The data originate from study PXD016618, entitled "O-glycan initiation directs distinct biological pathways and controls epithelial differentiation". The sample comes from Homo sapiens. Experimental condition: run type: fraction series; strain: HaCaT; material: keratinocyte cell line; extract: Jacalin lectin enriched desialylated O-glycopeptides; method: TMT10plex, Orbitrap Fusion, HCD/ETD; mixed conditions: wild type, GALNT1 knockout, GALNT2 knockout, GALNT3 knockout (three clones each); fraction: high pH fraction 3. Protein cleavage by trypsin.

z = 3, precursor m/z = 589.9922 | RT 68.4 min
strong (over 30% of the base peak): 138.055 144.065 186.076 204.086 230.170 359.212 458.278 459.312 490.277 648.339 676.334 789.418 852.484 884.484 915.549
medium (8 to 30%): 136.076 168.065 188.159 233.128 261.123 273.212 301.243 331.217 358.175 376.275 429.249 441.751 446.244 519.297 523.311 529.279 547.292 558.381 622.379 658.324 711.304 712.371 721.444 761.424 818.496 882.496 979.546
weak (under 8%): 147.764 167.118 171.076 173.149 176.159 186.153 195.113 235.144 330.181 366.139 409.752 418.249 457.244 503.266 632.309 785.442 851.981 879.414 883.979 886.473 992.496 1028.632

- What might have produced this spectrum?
  1. [TMT6plex]-ESTEIPPYVM[Oxidation]K[TMT6plex] | 0.99

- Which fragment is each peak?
  136.08 (imm. Y) | 230.17 (tag ion) | 331.22 (a1) | 358.18 (internal PPY) | 359.21 (b1) | 376.28 (y1) | 409.75 (y5-CH4SO^2+) | 418.25 (a2) | 441.75 (y5^2+) | 446.24 (b2) | 457.24 (internal PPYV) | 458.28 (y6-CH4SO^2+) | 459.31 (y2-CH4SO) | 490.28 (y6^2+) | 519.30 (a3) | 523.31 (y2) | 529.28 (b3-H2O) | 547.29 (b3) | 558.38 (y3-CH4SO) | 622.38 (y3) | 648.34 (a4) | 658.32 (b4-H2O) | 676.33 (b4) | 721.44 (y4-CH4SO) | 761.42 (a5) | 785.44 (y4) | 789.42 (b5) | 818.50 (y5-CH4SO) | 882.50 (y5) | 884.48 (precursor^2+) | 886.47 (b6) | 915.55 (y6-CH4SO) | 979.55 (y6) | 1028.63 (y7-CH4SO)

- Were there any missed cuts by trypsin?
  The peptide contains none.